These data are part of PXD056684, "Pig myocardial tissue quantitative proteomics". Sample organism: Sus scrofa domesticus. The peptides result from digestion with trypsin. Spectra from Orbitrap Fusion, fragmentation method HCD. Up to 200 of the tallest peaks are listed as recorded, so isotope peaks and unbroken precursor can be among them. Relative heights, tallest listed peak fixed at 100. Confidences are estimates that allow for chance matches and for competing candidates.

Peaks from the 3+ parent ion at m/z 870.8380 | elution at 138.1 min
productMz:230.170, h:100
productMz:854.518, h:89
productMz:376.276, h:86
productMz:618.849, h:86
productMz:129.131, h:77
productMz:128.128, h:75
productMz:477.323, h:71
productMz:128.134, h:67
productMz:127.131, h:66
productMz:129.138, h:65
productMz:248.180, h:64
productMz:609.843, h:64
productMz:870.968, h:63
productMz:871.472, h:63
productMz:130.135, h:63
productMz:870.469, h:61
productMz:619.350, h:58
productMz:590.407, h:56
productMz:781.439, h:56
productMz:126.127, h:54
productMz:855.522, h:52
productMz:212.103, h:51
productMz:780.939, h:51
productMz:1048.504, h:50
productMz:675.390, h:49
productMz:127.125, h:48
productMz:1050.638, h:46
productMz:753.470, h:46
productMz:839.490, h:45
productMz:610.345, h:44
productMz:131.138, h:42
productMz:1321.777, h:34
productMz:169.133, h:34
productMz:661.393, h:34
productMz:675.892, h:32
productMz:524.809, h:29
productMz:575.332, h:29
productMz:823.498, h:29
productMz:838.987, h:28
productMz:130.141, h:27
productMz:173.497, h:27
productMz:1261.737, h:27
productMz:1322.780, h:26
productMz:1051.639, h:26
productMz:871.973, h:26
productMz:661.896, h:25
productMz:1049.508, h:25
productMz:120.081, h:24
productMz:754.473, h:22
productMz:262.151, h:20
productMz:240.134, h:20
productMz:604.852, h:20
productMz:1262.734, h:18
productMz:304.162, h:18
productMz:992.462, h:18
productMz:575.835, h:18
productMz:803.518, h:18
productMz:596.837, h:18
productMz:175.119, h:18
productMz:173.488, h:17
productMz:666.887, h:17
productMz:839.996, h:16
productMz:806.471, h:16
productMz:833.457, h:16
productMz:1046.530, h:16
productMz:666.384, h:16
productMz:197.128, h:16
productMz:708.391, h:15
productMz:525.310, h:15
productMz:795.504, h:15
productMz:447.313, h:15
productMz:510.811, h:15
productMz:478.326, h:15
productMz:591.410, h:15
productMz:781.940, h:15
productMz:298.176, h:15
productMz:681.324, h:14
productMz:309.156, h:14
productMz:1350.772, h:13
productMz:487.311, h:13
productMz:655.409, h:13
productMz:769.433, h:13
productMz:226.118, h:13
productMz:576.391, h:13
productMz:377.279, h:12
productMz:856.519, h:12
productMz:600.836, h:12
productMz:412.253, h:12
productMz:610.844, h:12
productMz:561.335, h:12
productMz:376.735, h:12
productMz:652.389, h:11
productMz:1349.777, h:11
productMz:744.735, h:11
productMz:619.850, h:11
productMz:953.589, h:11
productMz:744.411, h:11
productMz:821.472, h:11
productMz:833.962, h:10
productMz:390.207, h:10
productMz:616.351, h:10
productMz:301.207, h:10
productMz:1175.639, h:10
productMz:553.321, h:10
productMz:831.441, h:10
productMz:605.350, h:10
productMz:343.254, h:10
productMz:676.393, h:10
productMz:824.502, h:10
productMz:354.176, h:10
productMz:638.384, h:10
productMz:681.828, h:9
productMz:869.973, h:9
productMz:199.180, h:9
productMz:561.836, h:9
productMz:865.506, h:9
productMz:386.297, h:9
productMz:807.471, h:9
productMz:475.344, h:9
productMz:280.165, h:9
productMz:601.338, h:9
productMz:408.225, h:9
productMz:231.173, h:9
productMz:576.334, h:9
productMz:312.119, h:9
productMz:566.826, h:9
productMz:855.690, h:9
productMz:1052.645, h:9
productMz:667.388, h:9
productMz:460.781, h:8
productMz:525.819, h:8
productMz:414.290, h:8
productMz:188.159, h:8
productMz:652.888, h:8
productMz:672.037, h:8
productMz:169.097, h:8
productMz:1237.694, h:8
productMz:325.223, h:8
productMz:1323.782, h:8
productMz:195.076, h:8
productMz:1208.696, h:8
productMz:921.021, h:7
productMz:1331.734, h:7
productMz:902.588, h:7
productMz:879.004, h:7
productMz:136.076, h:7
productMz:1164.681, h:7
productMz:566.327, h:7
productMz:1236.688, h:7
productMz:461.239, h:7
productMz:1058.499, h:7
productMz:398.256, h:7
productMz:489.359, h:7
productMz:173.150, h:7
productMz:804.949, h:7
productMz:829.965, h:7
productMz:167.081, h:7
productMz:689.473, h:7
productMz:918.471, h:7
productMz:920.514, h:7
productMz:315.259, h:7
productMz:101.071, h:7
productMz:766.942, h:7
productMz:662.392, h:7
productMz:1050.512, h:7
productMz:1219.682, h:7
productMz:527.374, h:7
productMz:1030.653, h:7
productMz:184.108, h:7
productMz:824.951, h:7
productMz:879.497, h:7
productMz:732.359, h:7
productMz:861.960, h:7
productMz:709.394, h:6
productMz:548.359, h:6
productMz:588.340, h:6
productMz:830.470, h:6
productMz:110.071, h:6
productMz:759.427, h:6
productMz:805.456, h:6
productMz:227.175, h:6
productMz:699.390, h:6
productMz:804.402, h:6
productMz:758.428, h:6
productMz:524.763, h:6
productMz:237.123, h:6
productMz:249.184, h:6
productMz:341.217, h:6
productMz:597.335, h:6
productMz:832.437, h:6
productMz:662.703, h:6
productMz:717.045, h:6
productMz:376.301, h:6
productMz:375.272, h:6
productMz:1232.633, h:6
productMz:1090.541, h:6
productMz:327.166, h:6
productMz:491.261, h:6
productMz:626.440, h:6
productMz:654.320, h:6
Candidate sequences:
#1 [TMT6plex]-RTPAPAPQTSLPNPVTYLTK[TMT6plex]	0.99
Mods: a TMT 6/10/11-plex tag on the N-terminus and a TMT 6/10/11-plex tag on K20; Formula: C113[13C]8H198N28[15N]2O33; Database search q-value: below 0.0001; Measured neutral mass: 2609.492 Da; Residues the ladder does not order: R1-A4
Peak identities:
  101.071 immonium Q
  126.127 reporter ion
  127.125 reporter ion
  127.131 reporter ion
  128.128 reporter ion
  128.134 reporter ion
  129.131 reporter ion
  129.138 reporter ion
  130.135 reporter ion
  130.141 reporter ion
  131.138 reporter ion
  136.076 immonium Y
  169.097 int. PA
  169.133 int. PV-CO
  184.108 int. PN-CO
  197.128 int. PV
  212.103 int. PN
  226.118 int. PQ
  230.170 intact tag
  231.173 intact tag isotope
  240.134 int. APA
  280.165 int. SLP-H2O
  298.176 int. SLP
  309.156 int. PNP
  327.166 int. PQT
  376.276 y1
  376.735 b5 2+
  377.279 y1 isotope
  408.225 int. PNPV
  412.253 b6 2+
  460.781 b7 2+
  461.239 int. PVTY
  477.323 y2
  478.326 y2 isotope
  524.809 b8 2+
  525.310 b8 2+ isotope
  525.819 y7 2+
  566.327 b9-H2O 2+
  566.826 b9-H2O 2+ isotope
  575.332 b9 2+
  575.835 b9 2+ isotope
  576.334 b9 2+ 2nd isotope
  590.407 y3
  591.410 y3 isotope
  609.843 b10-H2O 2+
  610.345 b10-H2O 2+ isotope
  610.844 b10-H2O 2+ 2nd isotope
  618.849 b10 2+
  619.350 b10 2+ isotope
  619.850 b10 2+ 2nd isotope
  638.384 b4-NH3
  655.409 b4
  666.384 b11-H2O 2+
  666.887 b11-H2O 2+ isotope
  667.388 b11-H2O 2+ 2nd isotope
  675.390 b11 2+
  675.892 b11 2+ isotope
  676.393 b11 2+ 2nd isotope
  753.470 y4
  754.473 y4 isotope
  780.939 b13 2+
  781.439 b13 2+ isotope
  781.940 b13 2+ 2nd isotope
  795.504 a6
  806.471 b6-NH3
  807.471 b6-NH3 isotope
  823.498 b6
  824.502 b6 isotope
  854.518 y5
  855.522 y5 isotope
  856.519 y5 2nd isotope
  879.004 b15 2+
  920.514 b16-H2O 2+
  921.021 b16-H2O 2+ isotope
  953.589 y6
  1050.638 y7
  1051.639 y7 isotope
  1052.645 y7 2nd isotope
  1164.681 y8
  1208.696 a10
  1236.688 b10
  1237.694 b10 isotope
  1261.737 y9
  1262.734 y9 isotope
  1321.777 a11
  1322.780 a11 isotope
  1323.782 a11 2nd isotope
  1349.777 b11
  1350.772 b11 isotope